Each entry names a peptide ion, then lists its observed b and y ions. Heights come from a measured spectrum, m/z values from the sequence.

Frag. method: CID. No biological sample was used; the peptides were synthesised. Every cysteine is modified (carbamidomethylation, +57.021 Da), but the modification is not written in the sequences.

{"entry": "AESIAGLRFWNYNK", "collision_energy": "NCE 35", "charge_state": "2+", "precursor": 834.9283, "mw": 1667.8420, "ms2": [[261.156,160,"y2"],[288.119,110,"b3"],[399.727,30,"b8++"],[401.203,50,"b4"],[424.219,290,"y3"],[472.240,110,"b5"],[473.261,40,"b9++"],[514.259,50,"y7++"],[529.262,90,"b6"],[538.262,490,"y4"],[566.301,60,"b10++"],[570.801,20,"y8++"],[599.312,100,"y9++"],[623.322,70,"b11++"],[634.830,170,"y10++"],[642.346,130,"b7"],[691.372,320,"y11++"],[704.854,210,"b12++"],[724.341,270,"y5"],[734.888,970,"y12++"],[761.875,290,"b13++"],[798.447,810,"b8"],[799.410,430,"y13++"],[871.410,430,"y6"],[945.515,410,"b9"],[1027.511,470,"y7"],[1131.595,1000,"b10"],[1140.595,330,"y8"],[1197.616,720,"y9"],[1245.637,880,"b11"],[1268.653,630,"y10"],[1381.738,70,"y11"],[1408.701,910,"b12"],[1468.770,70,"y12"],[1522.744,470,"b13"]]}

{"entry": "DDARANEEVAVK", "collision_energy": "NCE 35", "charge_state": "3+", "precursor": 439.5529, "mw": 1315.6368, "ms2": [[147.113,50,"y1"],[159.113,10,"y3++"],[208.647,20,"y4++"],[229.603,30,"b4++"],[231.061,260,"b2"],[246.181,40,"y2"],[265.122,20,"b5++"],[273.168,20,"y5++"],[302.098,30,"b3"],[317.218,180,"y3"],[322.143,50,"b6++"],[337.690,20,"y6++"],[386.665,100,"b7++"],[394.711,50,"y7++"],[416.287,310,"y4"],[430.230,310,"y8++"],[451.186,60,"b8++"],[458.199,40,"b4"],[500.720,50,"b9++"],[508.280,150,"y9++"],[529.237,50,"b5"],[536.239,180,"b10++"],[543.799,1000,"y10++"],[545.329,210,"y5"],[585.773,50,"b11++"],[601.312,80,"y11++"],[643.279,50,"b6"],[674.372,80,"y6"],[772.322,20,"b7"],[901.365,20,"b8"]]}

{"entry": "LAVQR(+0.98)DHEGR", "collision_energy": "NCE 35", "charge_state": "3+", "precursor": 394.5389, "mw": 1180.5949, "ms2": [[185.128,110,"b2"],[284.197,20,"b3"],[307.138,20,"y5++"],[385.681,30,"y6++"],[449.710,100,"y7++"],[499.244,1000,"y8++"],[534.763,210,"y9++"]]}

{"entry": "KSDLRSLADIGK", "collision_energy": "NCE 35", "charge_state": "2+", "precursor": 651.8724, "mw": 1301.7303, "ms2": [[204.134,110,"y2"],[216.134,10,"b2"],[317.218,620,"y3"],[331.161,160,"b3"],[400.735,10,"b7++"],[432.245,80,"y4"],[436.253,20,"b8++"],[486.795,150,"y9++"],[493.767,90,"b9++"],[503.282,80,"y5"],[544.309,130,"y10++"],[550.309,150,"b10++"],[578.820,140,"b11++"],[587.825,690,"y11++"],[600.346,60,"b5"],[616.366,50,"y6"],[687.378,10,"b6"],[703.398,160,"y7"],[800.462,50,"b7"],[859.500,40,"y8"],[871.500,80,"b8"],[972.584,300,"y9"],[986.527,1000,"b9"],[1087.611,40,"y10"],[1099.611,190,"b10"],[1156.632,90,"b11"],[1174.643,180,"y11"]]}

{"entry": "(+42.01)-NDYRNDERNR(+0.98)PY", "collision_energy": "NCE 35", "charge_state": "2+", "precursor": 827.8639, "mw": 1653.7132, "ms2": [[279.134,30,"y2"],[435.151,70,"b3"],[436.219,30,"y3"],[532.741,60,"y8++"],[550.262,140,"y4"],[553.237,20,"b8++"],[591.252,30,"b4"],[688.801,110,"b10++"],[692.324,800,"y10++"],[705.295,20,"b5"],[706.363,70,"y5"],[749.837,20,"y11++"],[820.322,1000,"b6"],[835.406,50,"y6"],[949.365,60,"b7"],[950.433,30,"y7"],[1064.476,70,"y8"]]}

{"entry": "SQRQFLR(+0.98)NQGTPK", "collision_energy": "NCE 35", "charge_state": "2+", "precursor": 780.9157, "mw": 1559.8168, "ms2": [[244.166,80,"y2"],[401.214,10,"y7++"],[402.235,10,"y4"],[500.258,10,"b4"],[516.273,30,"b8++"],[530.293,30,"y5"],[531.291,10,"y9++"],[595.320,50,"y10++"],[608.813,30,"b10++"],[644.336,20,"y6"],[647.326,20,"b5"],[659.337,30,"b11++"],[673.370,150,"y11++"],[707.863,30,"b12++"],[737.400,190,"y12++"],[760.410,1000,"b6"],[801.421,20,"y7"],[914.505,20,"y8"],[917.495,30,"b7"],[1031.538,30,"b8"],[1061.574,10,"y9"],[1159.597,60,"b9"],[1189.632,30,"y10"],[1317.666,250,"b11"],[1345.734,10,"y11"]]}

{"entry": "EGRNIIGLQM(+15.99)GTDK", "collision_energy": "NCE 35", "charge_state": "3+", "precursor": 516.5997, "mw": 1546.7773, "ms2": [[147.113,10,"y1"],[229.111,20,"b4++"],[262.140,160,"y2"],[284.126,30,"y5++"],[285.653,60,"b5++"],[342.195,270,"b6++"],[343.172,20,"b3"],[348.155,140,"y6++"],[363.187,50,"y3"],[370.706,100,"b7++"],[404.697,210,"y7++"],[420.209,200,"y4"],[427.248,270,"b8++"],[433.208,410,"y8++"],[457.215,40,"b4"],[489.750,230,"y9++"],[491.277,160,"b9++"],[546.292,30,"y10++"],[564.795,110,"b10++"],[567.244,320,"y5"],[570.299,220,"b5"],[593.306,40,"b11++"],[603.313,20,"y11++"],[643.830,50,"b12++"],[681.364,30,"y12++"],[683.383,230,"b6"],[695.303,560,"y6"],[701.343,180,"b13++"],[709.875,60,"y13++"],[740.405,130,"b7"],[808.387,80,"y7"],[853.489,50,"b8"],[865.408,1000,"y8"],[978.492,30,"y9"]]}

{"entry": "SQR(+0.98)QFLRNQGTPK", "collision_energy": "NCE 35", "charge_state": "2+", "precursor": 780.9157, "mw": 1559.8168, "ms2": [[244.166,290,"y2"],[322.672,10,"y6++"],[345.213,60,"y3"],[373.183,120,"b3"],[400.722,220,"y7++"],[402.235,90,"y4"],[459.251,40,"b7++"],[501.242,40,"b4"],[516.273,80,"b8++"],[530.293,100,"y5"],[580.302,100,"b9++"],[608.813,90,"b10++"],[644.336,130,"y6"],[648.310,50,"b5"],[659.337,190,"b11++"],[673.370,300,"y11++"],[707.863,310,"b12++"],[737.400,770,"y12++"],[761.394,80,"b6"],[800.437,190,"y7"],[913.521,130,"y8"],[917.495,120,"b7"],[1031.538,80,"b8"],[1060.590,90,"y9"],[1159.597,200,"b9"],[1188.648,100,"y10"],[1216.618,100,"b10"],[1317.666,1000,"b11"]]}

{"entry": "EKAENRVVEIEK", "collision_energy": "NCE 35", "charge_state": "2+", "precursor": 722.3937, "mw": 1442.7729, "ms2": [[258.145,310,"b2"],[276.155,120,"y2"],[329.182,50,"b3"],[358.713,40,"y6++"],[389.239,150,"y3"],[458.225,50,"b4"],[463.756,20,"b8++"],[493.785,100,"y8++"],[518.282,270,"y4"],[558.306,80,"y9++"],[572.267,20,"b5"],[584.820,100,"b10++"],[593.825,140,"y10++"],[617.350,90,"y5"],[649.341,700,"b11++"],[657.872,1000,"y11++"],[716.419,20,"y6"],[728.369,60,"b6"],[827.437,140,"b7"],[872.520,20,"y7"],[926.505,400,"b8"],[986.563,420,"y8"],[1055.548,770,"b9"],[1115.605,60,"y9"],[1168.632,540,"b10"],[1186.643,270,"y10"],[1297.675,570,"b11"],[1314.738,50,"y11"]]}

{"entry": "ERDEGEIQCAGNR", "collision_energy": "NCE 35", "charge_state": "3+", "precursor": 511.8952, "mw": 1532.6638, "ms2": [[175.119,50,"y1"],[201.093,20,"b3++"],[265.614,10,"b4++"],[286.151,30,"b2"],[289.162,200,"y2"],[294.125,20,"b5++"],[346.183,430,"y3"],[353.158,270,"y6++"],[358.646,50,"b6++"],[401.178,190,"b3"],[409.701,260,"y7++"],[415.188,340,"b7++"],[417.220,430,"y4"],[474.222,90,"y8++"],[479.217,890,"b8++"],[502.733,1000,"y9++"],[530.221,50,"b4"],[559.233,400,"b9++"],[567.254,30,"y10++"],[577.251,810,"y5"],[587.242,40,"b5"],[594.751,320,"b10++"],[623.262,40,"b11++"],[624.767,20,"y11++"],[680.283,80,"b12++"],[702.818,30,"y12++"],[705.310,340,"y6"],[716.285,400,"b6"],[829.369,130,"b7"],[957.427,60,"b8"]]}

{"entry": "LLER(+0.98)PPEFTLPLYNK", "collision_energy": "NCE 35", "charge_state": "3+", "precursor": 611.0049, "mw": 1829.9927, "ms2": [[227.175,60,"b2"],[261.156,10,"y2"],[269.155,10,"y4++"],[317.682,80,"y5++"],[356.218,40,"b3"],[374.224,70,"y6++"],[418.729,20,"b7++"],[424.219,50,"y3"],[424.747,20,"y7++"],[492.263,50,"b8++"],[498.282,100,"y8++"],[513.303,130,"b4"],[537.303,50,"y4"],[542.787,100,"b9++"],[562.803,20,"y9++"],[599.329,470,"b10++"],[634.356,1000,"y5"],[647.856,10,"b11++"],[659.856,120,"y11++"],[704.398,30,"b12++"],[738.398,10,"y12++"],[747.440,90,"y6"],[785.929,20,"b13++"],[802.920,30,"y13++"],[836.451,40,"b7"],[842.951,20,"b14++"],[848.488,100,"y7"],[983.520,40,"b8"],[995.556,140,"y8"],[1084.567,60,"b9"],[1197.651,30,"b10"]]}

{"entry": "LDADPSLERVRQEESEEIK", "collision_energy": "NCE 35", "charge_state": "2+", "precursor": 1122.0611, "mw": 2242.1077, "ms2": [[605.314,40,"y5"],[712.351,10,"b7"],[734.357,20,"y6"],[863.399,20,"y7"],[914.974,1000,"y15++"],[972.487,10,"y16++"],[991.458,80,"y8"],[992.466,90,"b17++"],[1008.006,280,"y17++"],[1049.008,30,"b18++"],[1096.563,20,"b10"],[1252.664,10,"b11"],[1638.808,20,"b14"]]}